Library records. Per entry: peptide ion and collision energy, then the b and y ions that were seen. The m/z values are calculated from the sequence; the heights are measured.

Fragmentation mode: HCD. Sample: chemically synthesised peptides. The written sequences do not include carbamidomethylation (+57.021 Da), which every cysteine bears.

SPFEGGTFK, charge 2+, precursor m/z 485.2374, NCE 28
147.113, 11 "y1" | 185.092, 27 "b2" | 294.181, 5 "y2" | 332.160, 8 "b3" | 393.195, 9 "y7^2" | 395.229, 2 "y3" |
441.721, 100 "y8^2" | 452.250, 3 "y4" | 509.272, 36 "y5" | 638.314, 35 "y6" | 785.383, 57 "y7" | 882.436, 4 "y8"

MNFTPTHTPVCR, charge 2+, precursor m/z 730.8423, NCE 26
175.119, 10 "y1" | 246.091, 24 "b2" | 393.159, 25 "b3" | 484.243, 45 "y8^2" | 494.207, 22 "b4" | 531.271, 23 "y4" |
534.766, 15 "y9^2" | 608.301, 13 "y10^2" | 632.318, 20 "y5" | 665.322, 13 "y11^2" | 769.377, 14 "y6" | 829.366, 10 "b7" |
870.425, 3 "y7" | 930.414, 6 "b8" | 967.478, 100 "y8" | 1068.526, 17 "y9" | 1215.594, 5 "y10"

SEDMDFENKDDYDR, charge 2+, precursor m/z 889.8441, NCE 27
175.119, 46 "y1" | 217.082, 21 "b2" | 290.146, 8 "y2" | 332.109, 70 "b3" | 453.209, 52 "y3" | 463.149, 3 "b4" |
568.236, 44 "y4" | 578.176, 37 "b5" | 601.260, 32 "y9^2" | 658.773, 27 "y10^2" | 683.263, 40 "y5" | 724.293, 87 "y11^2" |
725.245, 12 "b6" | 781.807, 100 "y12^2" | 811.358, 28 "y6" | 846.328, 11 "y13^2" | 854.287, 13 "b7" | 925.401, 67 "y7" |
968.330, 3 "b8" | 1054.444, 52 "y8" | 1096.425, 3 "b9" | 1201.512, 51 "y9" | 1211.452, 18 "b10" | 1316.539, 34 "y10" |
1326.479, 29 "b11" | 1447.579, 3 "y11" | 1562.606, 4 "y12" | 1604.569, 8 "b13"

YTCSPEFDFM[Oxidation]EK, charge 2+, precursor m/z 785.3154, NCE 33
147.113, 12 "y1" | 265.118, 59 "b2" | 276.155, 12 "y2" | 423.191, 30 "y3" | 425.149, 11 "b3" | 512.181, 5 "b4" |
529.729, 38 "y8^2" | 570.259, 47 "y4" | 573.245, 4 "y9^2" | 685.286, 26 "y5" | 832.355, 41 "y6" | 885.345, 1 "b7" |
961.397, 18 "y7" | 1000.372, 2 "b8" | 1058.450, 100 "y8" | 1145.482, 32 "y9" | 1305.513, 16 "y10" | 1406.560, 3 "y11"